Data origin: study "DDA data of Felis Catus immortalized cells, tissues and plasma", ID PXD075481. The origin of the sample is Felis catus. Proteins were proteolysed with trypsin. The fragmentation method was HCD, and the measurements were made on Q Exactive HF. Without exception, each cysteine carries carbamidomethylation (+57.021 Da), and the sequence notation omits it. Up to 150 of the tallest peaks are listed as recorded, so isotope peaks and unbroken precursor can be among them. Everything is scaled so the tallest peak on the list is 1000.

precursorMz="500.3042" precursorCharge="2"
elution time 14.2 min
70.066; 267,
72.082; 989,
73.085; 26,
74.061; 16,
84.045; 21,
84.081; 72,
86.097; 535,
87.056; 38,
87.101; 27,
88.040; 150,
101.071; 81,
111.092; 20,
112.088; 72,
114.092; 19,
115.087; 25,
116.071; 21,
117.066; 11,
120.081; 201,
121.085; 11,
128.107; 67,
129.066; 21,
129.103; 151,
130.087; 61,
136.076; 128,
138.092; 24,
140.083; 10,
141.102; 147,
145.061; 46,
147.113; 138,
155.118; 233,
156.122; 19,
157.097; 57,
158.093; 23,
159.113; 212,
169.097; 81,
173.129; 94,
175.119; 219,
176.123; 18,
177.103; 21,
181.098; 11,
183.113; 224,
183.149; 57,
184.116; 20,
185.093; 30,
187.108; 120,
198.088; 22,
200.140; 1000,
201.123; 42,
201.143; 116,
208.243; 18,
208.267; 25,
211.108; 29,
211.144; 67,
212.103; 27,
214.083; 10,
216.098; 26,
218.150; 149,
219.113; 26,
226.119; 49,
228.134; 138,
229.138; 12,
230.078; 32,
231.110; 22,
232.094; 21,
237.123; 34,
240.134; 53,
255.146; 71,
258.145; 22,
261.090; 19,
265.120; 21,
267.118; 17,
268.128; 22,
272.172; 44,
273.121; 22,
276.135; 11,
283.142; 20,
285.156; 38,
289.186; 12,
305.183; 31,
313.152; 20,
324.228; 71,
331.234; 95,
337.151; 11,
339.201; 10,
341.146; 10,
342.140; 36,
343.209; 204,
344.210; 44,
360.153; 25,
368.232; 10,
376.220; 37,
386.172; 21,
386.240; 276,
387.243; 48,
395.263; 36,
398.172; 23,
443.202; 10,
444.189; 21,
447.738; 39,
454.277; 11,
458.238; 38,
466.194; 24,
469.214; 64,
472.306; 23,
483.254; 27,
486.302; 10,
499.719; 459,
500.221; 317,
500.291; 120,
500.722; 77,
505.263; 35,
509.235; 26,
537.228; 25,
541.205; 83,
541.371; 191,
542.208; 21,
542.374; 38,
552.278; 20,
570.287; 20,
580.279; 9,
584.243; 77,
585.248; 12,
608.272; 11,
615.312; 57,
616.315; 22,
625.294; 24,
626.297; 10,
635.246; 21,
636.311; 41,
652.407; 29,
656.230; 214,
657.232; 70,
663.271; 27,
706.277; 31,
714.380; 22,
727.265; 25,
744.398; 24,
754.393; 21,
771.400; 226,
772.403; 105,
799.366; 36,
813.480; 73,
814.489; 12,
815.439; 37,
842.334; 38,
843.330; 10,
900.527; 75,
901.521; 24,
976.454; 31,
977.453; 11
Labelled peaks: 70.066: immonium P | 72.082: immonium V | 73.085: immonium V 13C | 84.045: immonium Q-NH3 | 84.081: immonium K-NH3 | 86.097: immonium L/I | 87.101: immonium L/I 13C | 101.071: immonium Q | 129.103: y1-H2O | 130.087: y1-NH3 | 147.113: y1 | 159.113: a2 | 169.097: b2-H2O | 187.108: b2 | 200.140: y2-H2O | 201.123: y2-NH3 | 201.143: y2-H2O 13C | 214.083: int(SGS-H2O) | 218.150: y2 | 226.119: b3-H2O | 232.094: int(SGS) | 273.121: int(GSQ) | 313.152: b4-H2O | 324.228: int(PIL) | 331.234: y3 | 339.201: int(QPI) | 360.153: int(SGSQ) | 395.263: int(PILA) | 500.291: precursor++ | 541.371: y5 | 542.374: y5 13C | 652.407: y6-NH3 | 813.480: y8 | 814.489: y8 13C
Shortlist: {"VSGSQPILAK": "strong"}
Mods: none
Calculated monoisotopic mass: 998.5760 Da
Share of listed intensity explained: 44%
Bond coverage: 5 of 9
Species: Felis catus
Measured neutral mass: 998.594 Da
Residues whose order the peaks leave open: V1-S2, G3-Q5, P6-I7
Probably mixed in: NIGVDNPAAK [z=2] - 228.134: b2 | 285.156: b3 | 289.186: y3 | 386.240: y4 | 615.312: y6 | 714.380: y7 | 771.400: y8